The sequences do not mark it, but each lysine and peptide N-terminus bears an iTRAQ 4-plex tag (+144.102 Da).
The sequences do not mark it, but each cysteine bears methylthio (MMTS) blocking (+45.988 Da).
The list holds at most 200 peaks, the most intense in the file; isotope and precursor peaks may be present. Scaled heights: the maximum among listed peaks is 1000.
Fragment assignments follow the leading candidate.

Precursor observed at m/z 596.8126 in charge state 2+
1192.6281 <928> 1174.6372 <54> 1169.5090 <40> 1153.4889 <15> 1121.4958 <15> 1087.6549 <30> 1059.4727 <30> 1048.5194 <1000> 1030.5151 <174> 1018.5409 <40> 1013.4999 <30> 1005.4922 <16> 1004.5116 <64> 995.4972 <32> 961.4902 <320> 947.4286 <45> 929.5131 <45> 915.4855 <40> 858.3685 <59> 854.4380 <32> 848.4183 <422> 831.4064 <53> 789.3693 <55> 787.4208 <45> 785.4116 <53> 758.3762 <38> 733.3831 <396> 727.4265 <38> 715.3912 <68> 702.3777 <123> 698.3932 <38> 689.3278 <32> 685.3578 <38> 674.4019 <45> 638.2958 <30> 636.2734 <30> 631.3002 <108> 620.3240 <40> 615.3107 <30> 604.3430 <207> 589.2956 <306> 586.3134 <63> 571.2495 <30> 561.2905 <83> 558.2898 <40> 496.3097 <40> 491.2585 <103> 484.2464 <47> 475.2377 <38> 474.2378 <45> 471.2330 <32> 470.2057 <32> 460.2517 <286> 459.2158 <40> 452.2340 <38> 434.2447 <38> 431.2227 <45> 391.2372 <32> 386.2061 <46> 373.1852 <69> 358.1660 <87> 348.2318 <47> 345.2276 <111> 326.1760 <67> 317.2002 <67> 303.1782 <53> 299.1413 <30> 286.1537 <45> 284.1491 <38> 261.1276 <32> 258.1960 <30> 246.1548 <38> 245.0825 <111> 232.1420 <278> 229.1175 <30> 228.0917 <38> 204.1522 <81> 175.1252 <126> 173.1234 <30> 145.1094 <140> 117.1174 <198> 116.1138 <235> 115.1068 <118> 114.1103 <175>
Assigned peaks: {"246.1548": "y2 +AR", "303.1782": "y3 +G", "491.2585": "y5 +TS", "604.3430": "y6 +L", "733.3831": "y7 +E", "848.4183": "y8 +D", "961.4902": "y9 +I", "232.1420": "b1 +S", "345.2276": "b2 +I", "460.2517": "b3 +D", "589.2956": "b4 +E", "702.3777": "b5 +L", "286.1537": "y3-17", "373.1852": "y4-17", "474.2378": "y5-17", "785.4116": "b6-18", "1192.6281": "prec", "145.1094": "intact tag", "114.1103": "reporter", "115.1068": "reporter", "116.1138": "reporter", "117.1174": "reporter"}
Match: SIDELTSGAR, firm, 99%
Mods: only the fixed ones; Chemical formula: C46[13C]3H85N14[15N]O19; Theoretical neutral mass: 1191.6217 Da; Protein: Cysteine--tRNA ligase (cysS, A0A2W1JZP0); Location: 164-173; Protein's organism: Acidithiobacillus ferrooxidans; Measured neutral mass: 1191.611 Da; Order not fixed by the main ion series: T6-S7, A9-R10

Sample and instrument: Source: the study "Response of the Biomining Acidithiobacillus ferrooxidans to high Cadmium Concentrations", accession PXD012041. The sample derives from Acidithiobacillus ferrooxidans ATCC 53993. Conditions of this sample: strain: ATCC 53993; material: cells; itraq mix: control (114), adapted to 100 mM CdSO4 (115), 60 min shock in 75 mM CdSO4 (116). Proteolysis was carried out with trypsin. These spectra were measured on TripleTOF 5600.